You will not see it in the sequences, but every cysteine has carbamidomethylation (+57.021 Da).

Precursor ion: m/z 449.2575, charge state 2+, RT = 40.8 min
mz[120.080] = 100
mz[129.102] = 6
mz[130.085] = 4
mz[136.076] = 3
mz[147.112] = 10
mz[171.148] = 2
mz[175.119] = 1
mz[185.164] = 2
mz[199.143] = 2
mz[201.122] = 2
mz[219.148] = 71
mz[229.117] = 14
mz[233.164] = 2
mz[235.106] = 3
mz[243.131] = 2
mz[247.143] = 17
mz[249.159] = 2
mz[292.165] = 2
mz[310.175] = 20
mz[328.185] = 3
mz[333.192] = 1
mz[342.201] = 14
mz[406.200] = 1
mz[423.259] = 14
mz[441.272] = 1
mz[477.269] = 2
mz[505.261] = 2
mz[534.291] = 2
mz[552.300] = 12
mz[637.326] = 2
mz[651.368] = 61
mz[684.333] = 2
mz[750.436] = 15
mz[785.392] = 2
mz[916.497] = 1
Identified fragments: imm. F = 120.080, y(1)-H2O+ = 129.102, y(1)-NH3+ = 130.085, imm. Y = 136.076, y(1)+ = 147.112, VV-CO internal = 171.148, VV internal = 199.143, VE-CO internal = 201.122, a(2)+ = 219.148, VE internal = 229.117, EL internal = 243.131, b(2)+ = 247.143, y(2)-H2O+ = 292.165, y(2)+ = 310.175, VVE internal = 328.185, VEL internal = 342.201, y(3)+ = 423.259, VVEL internal = 441.272, VELY internal = 505.261, y(4)-H2O+ = 534.291, y(4)+ = 552.300, y(5)+ = 651.368, y(6)+ = 750.436
Proposed peptide: FVVELYK
Certainty: 99%
Modified residues: none | Monoisotopic mass: 896.5008 Da | Cleavages seen: 6 of 6 | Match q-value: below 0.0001 | Taxon: Caenorhabditis elegans

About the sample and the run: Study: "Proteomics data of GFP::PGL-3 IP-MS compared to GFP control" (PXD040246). Sample from Caenorhabditis elegans. The sample: material: embryos; treatment: heat stress (26 °C); extract: GFP-Trap immunoprecipitation. The enzyme used for digestion was trypsin. Instrument: Orbitrap Exploris 480; fragmentation: HCD.